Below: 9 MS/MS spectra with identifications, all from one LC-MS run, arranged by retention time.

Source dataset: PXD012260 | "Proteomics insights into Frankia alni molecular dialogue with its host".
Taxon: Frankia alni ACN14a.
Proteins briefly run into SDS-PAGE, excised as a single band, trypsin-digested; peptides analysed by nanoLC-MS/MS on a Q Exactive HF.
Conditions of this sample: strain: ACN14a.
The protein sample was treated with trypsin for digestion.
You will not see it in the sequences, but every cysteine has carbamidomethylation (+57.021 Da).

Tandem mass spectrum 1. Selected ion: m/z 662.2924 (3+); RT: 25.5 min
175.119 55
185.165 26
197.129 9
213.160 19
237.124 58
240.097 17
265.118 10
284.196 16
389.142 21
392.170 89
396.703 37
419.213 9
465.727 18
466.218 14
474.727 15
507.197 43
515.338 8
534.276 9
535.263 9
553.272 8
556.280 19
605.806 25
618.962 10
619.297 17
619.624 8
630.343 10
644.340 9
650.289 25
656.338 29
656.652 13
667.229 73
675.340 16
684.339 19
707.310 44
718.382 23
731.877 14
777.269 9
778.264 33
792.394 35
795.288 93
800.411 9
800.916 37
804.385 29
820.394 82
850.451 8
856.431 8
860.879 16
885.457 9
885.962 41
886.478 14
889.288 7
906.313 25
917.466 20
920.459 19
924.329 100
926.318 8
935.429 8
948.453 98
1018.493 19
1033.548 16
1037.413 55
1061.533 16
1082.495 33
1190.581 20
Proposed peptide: TYNRN[Deamidated]GIQIEQCDGCR, 0.95
Taxon: Frankia alni
Measured neutral mass: 1983.855 Da
Interpreted peaks: 175.12 y1, 392.17 y3, 507.20 y4, 667.23 y5, 795.29 y6, 924.33 y7, 1037.41 y8, 860.88 y14 2+, 265.12 b2, 535.26 b4, 650.29 b5, 707.31 b6, 820.39 b7, 948.45 b8, 474.73 b8 2+, 1061.53 b9, 1190.58 b10, 777.27 y6-H2O, 778.26 y6-NH3, 389.14 y6-H2O 2+, 906.31 y7-H2O, 465.73 b8-H2O 2+, 466.22 b8-NH3 2+, 237.12 a2, 920.46 a8, 1033.55 a9

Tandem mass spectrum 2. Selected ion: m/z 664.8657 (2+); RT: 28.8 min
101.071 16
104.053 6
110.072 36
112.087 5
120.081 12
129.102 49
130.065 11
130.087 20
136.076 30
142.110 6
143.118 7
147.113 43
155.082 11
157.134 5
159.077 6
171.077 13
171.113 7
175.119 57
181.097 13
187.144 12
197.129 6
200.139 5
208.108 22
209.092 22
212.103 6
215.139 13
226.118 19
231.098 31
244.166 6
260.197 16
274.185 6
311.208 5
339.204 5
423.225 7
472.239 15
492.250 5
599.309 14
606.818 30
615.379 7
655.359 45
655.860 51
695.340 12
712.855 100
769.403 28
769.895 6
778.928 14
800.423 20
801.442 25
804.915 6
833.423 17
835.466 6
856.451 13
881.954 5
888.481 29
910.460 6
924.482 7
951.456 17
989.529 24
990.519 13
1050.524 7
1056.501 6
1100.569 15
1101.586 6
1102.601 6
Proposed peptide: QPITSADQQVIK via the M+1 peak, 0.99
Taxon: Frankia alni
Measured neutral mass: 1327.717 Da (M+1 peak)
Interpreted peaks: 147.11 y1, 260.20 y2, 615.38 y5, 801.44 y7, 888.48 y8, 989.53 y9, 1102.60 y10, 226.12 b2, 339.20 b3, 129.10 y1-H2O, 130.09 y1-NH3, 208.11 b2-H2O, 209.09 b2-NH3, 423.23 b4-NH3, 695.34 b7-H2O, 951.46 b9-H2O, 1050.52 b10-H2O, 101.07 a1, 311.21 a3, 655.36 precursor-H2O 2+, 655.86 precursor-NH3 2+

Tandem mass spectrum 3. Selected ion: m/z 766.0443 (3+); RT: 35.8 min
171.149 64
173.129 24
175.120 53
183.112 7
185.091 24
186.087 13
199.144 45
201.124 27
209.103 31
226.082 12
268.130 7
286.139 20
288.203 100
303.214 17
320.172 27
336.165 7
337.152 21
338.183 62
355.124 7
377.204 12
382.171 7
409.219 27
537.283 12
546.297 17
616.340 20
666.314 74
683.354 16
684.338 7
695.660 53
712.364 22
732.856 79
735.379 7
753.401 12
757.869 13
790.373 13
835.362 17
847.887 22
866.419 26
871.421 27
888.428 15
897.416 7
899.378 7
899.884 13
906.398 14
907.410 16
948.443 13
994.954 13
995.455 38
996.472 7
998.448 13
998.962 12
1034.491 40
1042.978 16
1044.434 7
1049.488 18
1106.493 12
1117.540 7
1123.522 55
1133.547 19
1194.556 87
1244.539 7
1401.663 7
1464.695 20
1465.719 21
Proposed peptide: VVTTTVDDPSFVYGMHGGEKR via the M+1 peak, 0.99
Taxon: Frankia alni
Measured neutral mass: 2295.111 Da (M+1 peak)
Interpreted peaks: 175.12 y1, 303.21 y2, 546.30 y5, 683.35 y6, 871.42 y8, 1034.49 y9, 1133.55 y10, 684.34 y12 2+, 1464.70 y13, 732.86 y13 2+, 790.37 y14 2+, 847.89 y15 2+, 897.42 y16 2+, 998.45 y18 2+, 199.14 b2, 888.43 y16-H2O 2+, 866.42 b16-H2O 2+, 171.15 a2

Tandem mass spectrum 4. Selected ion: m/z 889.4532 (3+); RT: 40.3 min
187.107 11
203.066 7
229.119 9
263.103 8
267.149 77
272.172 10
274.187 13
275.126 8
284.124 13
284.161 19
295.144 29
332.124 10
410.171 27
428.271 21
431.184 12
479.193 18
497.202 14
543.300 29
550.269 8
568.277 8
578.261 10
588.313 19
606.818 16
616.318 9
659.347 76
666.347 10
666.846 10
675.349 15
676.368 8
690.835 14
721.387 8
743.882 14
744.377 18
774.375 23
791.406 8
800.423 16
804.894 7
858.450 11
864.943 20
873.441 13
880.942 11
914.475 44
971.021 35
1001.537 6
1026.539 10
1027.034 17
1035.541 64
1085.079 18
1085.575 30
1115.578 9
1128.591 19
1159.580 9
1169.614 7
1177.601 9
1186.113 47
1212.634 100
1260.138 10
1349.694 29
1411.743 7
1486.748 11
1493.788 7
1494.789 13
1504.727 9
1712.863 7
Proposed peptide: FFDSVEIVELHHPNKVDAPSGTAR via the M+1 peak, 0.99
Taxon: Frankia alni
Measured neutral mass: 2665.338 Da (M+1 peak)
Interpreted peaks: 588.31 y6, 659.35 y7, 774.38 y8, 873.44 y9, 1001.54 y10, 1115.58 y11, 1212.63 y12, 606.82 y12 2+, 1349.69 y13, 675.35 y13 2+, 1486.75 y14, 743.88 y14 2+, 800.42 y15 2+, 864.94 y16 2+, 914.48 y17 2+, 971.02 y18 2+, 1035.54 y19 2+, 1085.08 y20 2+, 1128.59 y21 2+, 1186.11 y22 2+, 295.14 b2, 410.17 b3, 497.20 b4, 666.35 y13-H2O 2+, 791.41 y15-H2O 2+, 1026.54 y19-H2O 2+, 1027.03 y19-NH3 2+, 1177.60 y22-NH3 2+, 479.19 b4-H2O, 578.26 b5-H2O, 267.15 a2, 187.11 internal-SV, 203.07 internal-DS, 229.12 internal-VE, 263.10 internal-FD, 275.13 internal-HH, 284.12 internal-DAP, 666.85 y13-H2O 2+ isotope, 744.38 y14 2+ isotope, 1085.58 y20 2+ isotope

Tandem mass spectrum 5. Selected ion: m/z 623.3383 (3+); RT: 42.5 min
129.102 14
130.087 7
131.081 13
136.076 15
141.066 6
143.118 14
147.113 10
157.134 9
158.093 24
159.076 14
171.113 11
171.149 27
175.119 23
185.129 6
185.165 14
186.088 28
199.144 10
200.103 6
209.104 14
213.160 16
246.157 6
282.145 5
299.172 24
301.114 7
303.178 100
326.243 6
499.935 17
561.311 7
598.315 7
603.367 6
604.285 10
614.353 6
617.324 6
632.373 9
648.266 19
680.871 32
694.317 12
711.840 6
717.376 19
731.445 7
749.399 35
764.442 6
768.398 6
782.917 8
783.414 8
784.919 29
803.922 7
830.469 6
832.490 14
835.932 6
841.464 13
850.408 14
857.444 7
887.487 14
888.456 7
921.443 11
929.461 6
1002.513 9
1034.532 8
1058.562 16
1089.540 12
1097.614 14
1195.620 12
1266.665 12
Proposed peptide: NALAHGLSALTRFPDQR via the M+1 peak, 0.90
Taxon: Frankia alni
Measured neutral mass: 1866.993 Da (M+1 peak)
Interpreted peaks: 175.12 y1, 303.18 y2, 680.87 y12 2+, 749.40 y13 2+, 784.92 y14 2+, 841.46 y15 2+, 561.31 y15 3+, 186.09 b2, 299.17 b3, 782.92 b15 2+, 282.15 b3-NH3, 158.09 a2, 617.32 precursor-NH3 3+, 783.41 b15 2+ isotope

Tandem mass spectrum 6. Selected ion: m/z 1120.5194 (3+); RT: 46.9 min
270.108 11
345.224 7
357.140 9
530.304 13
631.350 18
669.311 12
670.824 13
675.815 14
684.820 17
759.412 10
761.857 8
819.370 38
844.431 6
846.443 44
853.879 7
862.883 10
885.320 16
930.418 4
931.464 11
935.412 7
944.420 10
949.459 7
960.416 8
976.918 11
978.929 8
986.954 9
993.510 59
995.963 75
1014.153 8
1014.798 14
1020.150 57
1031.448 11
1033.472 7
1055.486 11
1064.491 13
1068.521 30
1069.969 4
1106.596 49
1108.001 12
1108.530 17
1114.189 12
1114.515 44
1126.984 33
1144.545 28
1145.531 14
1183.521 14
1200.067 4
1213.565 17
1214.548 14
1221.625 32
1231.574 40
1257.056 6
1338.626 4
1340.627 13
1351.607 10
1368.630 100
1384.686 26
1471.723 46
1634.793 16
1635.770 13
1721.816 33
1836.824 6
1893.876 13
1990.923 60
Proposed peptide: NADPDRYQALSHPGDSYSYDIFSQTGQAVR via the M+1 peak, 0.99
Taxon: Frankia alni
Measured neutral mass: 3358.536 Da (M+1 peak)
Interpreted peaks: 345.22 y3, 530.30 y5, 631.35 y6, 759.41 y7, 846.44 y8, 993.51 y9, 1106.60 y10, 1221.63 y11, 1384.69 y12, 1471.72 y13, 1634.79 y14, 1721.82 y15, 1836.82 y16, 1893.88 y17, 1990.92 y18, 995.96 y18 2+, 1064.49 y19 2+, 1108.00 y20 2+, 1200.07 y22 2+, 1020.15 y27 3+, 960.42 b8, 1031.45 b9, 1144.55 b10, 1231.57 b11, 1368.63 b12, 684.82 b12 2+, 761.86 b14 2+, 819.37 b15 2+, 862.88 b16 2+, 944.42 b17 2+, 1126.98 b20 2+, 1183.52 b21 2+, 1257.06 b22 2+, 986.95 y18-H2O 2+, 1055.49 y19-H2O 2+, 1213.57 b11-H2O, 1214.55 b11-NH3, 1351.61 b12-NH3, 675.82 b12-H2O 2+, 853.88 b16-H2O 2+, 935.41 b17-H2O 2+, 978.93 b18-H2O 2+, 1340.63 a12, 1114.19 precursor-H2O 3+, 1114.52 precursor-NH3 3+, 270.11 internal-PGD, 357.14 internal-PGDS

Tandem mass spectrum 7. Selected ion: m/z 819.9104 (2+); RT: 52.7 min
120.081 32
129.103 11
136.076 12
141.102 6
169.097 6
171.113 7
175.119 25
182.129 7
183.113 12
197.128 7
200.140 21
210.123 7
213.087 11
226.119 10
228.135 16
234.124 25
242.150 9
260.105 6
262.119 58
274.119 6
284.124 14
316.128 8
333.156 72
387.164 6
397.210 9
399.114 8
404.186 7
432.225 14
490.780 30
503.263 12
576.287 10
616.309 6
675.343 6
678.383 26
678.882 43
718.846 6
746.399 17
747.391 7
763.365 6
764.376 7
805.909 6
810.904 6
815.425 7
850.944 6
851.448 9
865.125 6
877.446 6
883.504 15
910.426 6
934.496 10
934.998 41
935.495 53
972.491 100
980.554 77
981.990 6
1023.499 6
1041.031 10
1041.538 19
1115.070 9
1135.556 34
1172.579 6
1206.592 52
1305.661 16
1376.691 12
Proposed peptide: NFAVAYPEAVGGTWR via the M+1 peak, 0.99
Taxon: Frankia alni
Measured neutral mass: 1637.806 Da (M+1 peak)
Interpreted peaks: 175.12 y1, 576.29 y5, 746.40 y7, 972.49 y9, 1135.56 y10, 1206.59 y11, 1305.66 y12, 1376.69 y13, 262.12 b2, 333.16 b3, 432.23 b4, 503.26 b5, 316.13 b3-NH3, 234.12 a2, 171.11 internal-AV, 228.14 internal-AVG, 242.15 internal-AVA, 397.21 internal-PEAV, 120.08 immonium F, 136.08 immonium Y

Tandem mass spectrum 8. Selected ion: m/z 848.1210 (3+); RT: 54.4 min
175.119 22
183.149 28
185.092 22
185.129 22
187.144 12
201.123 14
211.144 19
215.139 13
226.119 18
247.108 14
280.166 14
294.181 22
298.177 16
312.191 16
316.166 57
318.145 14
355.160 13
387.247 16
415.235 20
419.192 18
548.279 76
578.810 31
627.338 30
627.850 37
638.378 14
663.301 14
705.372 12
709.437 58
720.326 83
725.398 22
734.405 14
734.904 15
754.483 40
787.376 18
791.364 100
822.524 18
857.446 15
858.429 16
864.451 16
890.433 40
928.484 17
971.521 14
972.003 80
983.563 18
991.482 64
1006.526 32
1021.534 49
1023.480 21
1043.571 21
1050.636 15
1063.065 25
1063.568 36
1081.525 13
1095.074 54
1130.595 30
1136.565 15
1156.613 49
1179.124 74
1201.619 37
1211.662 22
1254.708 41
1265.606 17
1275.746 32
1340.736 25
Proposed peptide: AIPAFVSQALRGEPITVAGDGSQTR via the M+1 peak, 0.99
Taxon: Frankia alni
Measured neutral mass: 2541.341 Da (M+1 peak)
Interpreted peaks: 175.12 y1, 548.28 y5, 663.30 y6, 720.33 y7, 791.36 y8, 890.43 y9, 991.48 y10, 1201.62 y12, 864.45 y17 2+, 928.48 y18 2+, 972.00 y19 2+, 1021.53 y20 2+, 1095.07 y21 2+, 1130.60 y22 2+, 1179.12 y23 2+, 185.13 b2, 1340.74 b13, 183.15 internal-IP-CO, 187.14 internal-IT-CO, 201.12 internal-TV, 211.14 internal-IP, 215.14 internal-IT, 294.18 internal-PIT-H2O, 312.19 internal-PIT, 316.17 internal-PAF, 415.24 internal-PAFV

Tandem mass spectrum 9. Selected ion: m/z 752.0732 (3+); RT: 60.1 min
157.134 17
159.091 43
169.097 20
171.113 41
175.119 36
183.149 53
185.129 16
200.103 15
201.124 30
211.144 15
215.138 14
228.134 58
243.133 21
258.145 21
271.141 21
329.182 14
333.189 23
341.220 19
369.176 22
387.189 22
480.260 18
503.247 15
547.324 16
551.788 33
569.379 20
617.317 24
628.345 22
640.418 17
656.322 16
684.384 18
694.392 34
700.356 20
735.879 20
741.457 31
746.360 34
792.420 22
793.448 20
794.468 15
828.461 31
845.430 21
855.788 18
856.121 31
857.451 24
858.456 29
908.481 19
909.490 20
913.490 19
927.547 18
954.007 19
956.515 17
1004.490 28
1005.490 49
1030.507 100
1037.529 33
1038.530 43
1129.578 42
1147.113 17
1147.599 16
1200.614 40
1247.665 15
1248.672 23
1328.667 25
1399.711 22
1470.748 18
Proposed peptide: VASGLEILAAQAVGQVEHFTGR via the M+1 peak, 0.99
Taxon: Frankia alni
Measured neutral mass: 2253.198 Da (M+1 peak)
Interpreted peaks: 175.12 y1, 333.19 y3, 480.26 y4, 617.32 y5, 746.36 y6, 845.43 y7, 1030.51 y9, 1129.58 y10, 1200.61 y11, 1328.67 y12, 1399.71 y13, 700.36 y13 2+, 1470.75 y14, 735.88 y14 2+, 792.42 y15 2+, 913.49 y17 2+, 171.11 b2, 258.15 b3, 656.32 y12-NH3 2+, 228.13 internal-AVG, 271.14 internal-AAQ, 329.18 internal-ASGL, 387.19 internal-SGLE